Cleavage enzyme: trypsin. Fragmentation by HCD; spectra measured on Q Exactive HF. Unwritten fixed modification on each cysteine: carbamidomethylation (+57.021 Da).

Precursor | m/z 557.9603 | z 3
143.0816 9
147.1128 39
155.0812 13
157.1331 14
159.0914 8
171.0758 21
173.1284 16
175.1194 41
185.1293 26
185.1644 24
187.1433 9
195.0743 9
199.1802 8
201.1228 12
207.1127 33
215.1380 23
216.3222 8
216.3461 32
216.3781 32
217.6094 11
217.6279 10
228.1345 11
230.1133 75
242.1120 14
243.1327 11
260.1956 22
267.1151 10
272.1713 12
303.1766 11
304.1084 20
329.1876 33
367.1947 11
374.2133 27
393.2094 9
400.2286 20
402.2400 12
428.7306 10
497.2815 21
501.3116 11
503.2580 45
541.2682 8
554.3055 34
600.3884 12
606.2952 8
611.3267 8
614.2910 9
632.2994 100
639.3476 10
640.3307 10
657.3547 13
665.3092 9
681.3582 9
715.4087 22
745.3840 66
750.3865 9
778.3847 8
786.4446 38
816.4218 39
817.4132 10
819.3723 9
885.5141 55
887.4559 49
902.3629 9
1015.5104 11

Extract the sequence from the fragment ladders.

With m/z 557.9603 and charge 3+, the precursor has a neutral mass of 1670.859 Da.

y ions read from the C-terminal end; the starting point is water plus a proton (19.018):
y1 175.1194: +156.1016 = R
y2 303.1766: +128.0572 = Q
y3 374.2133: +71.0367 = A
y4 503.2580: +129.0447 = E
y5 632.2994: +129.0414 = E
y6 745.3840: +113.0846 = L/I
y7 816.4218: +71.0378 = A
y8 887.4559: +71.0341 = A
y9 1015.5104: +128.0545 = Q
From the last y ion up to MH+: 656.36 = residues not identified by this step

Partial sequence: {656.36}QAALEEAQR. I and L are not distinguished.

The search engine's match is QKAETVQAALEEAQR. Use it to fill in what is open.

- QKAETV: calculated 656.349, observed 656.36
Total: 1670.859 Da calculated, 1670.859 Da from the precursor.

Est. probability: 99%
Peaks accounted for: y1+ = 175.1194; y2+ = 303.1766; b6++ = 329.1876; y3+ = 374.2133; b7++ = 393.2094; b8++ = 428.7306; y4+ = 503.2580; b5-NH3+ = 541.2682; y5-H2O+ = 614.2910; y5+ = 632.2994; b6-H2O+ = 639.3476; b6-NH3+ = 640.3307; b6+ = 657.3547; y6+ = 745.3840; y7+ = 816.4218; y8+ = 887.4559; y9+ = 1015.5104